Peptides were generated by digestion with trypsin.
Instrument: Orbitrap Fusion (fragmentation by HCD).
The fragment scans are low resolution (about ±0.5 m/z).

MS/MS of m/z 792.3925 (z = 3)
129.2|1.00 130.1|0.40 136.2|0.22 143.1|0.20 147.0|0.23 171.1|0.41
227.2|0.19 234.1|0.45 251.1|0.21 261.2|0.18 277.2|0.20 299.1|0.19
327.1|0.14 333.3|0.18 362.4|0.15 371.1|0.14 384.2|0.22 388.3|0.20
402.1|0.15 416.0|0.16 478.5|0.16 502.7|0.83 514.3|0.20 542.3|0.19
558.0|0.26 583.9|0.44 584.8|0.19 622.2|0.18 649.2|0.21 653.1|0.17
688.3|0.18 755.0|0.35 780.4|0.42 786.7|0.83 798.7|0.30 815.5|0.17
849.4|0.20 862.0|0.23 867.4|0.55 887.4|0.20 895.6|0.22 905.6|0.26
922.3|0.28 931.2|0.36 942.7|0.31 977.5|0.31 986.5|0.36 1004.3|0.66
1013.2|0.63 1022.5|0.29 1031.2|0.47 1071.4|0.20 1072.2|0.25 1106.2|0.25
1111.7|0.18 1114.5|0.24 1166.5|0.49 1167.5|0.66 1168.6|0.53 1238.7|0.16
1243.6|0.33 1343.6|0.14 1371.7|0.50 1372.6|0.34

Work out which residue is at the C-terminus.
K = lysine.

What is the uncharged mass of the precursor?
2374.156 Da, the result of (m/z minus 1.00728) times 3.

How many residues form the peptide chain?
Length: 23 residues.

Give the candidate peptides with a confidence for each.
- (ac)-SGQSITDRITAAQHSMTGSAVSK 99%

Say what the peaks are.
147.0 → y1
234.1 → y2
333.3 → y3
384.2 → b4-H2O
402.1 → b4
502.7 → y10++
622.2 → b12++
649.2 → y7
688.3 → y14++
755.0 → b14++
780.4 → y8
786.7 → precursor-H2O+++
798.7 → b15++
849.4 → y9-H2O
867.4 → y9
887.4 → b8
905.6 → b17-H2O++
931.2 → y18++
942.7 → b18++
977.5 → b19-H2O++
986.5 → b19++
1004.3 → y10
1031.2 → y20++
1071.4 → b21++
1106.2 → b22-H2O++
1114.5 → y11-H2O or y22-H2O++
1243.6 → b12
1371.7 → b13
1372.6 → b13 isotope

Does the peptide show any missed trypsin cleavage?
The sequence shows 1: after R8.

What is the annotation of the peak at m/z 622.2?
m/z 622.2 represents b12++, namely the first 12 residues (SGQSITDRITAA), charge 2+.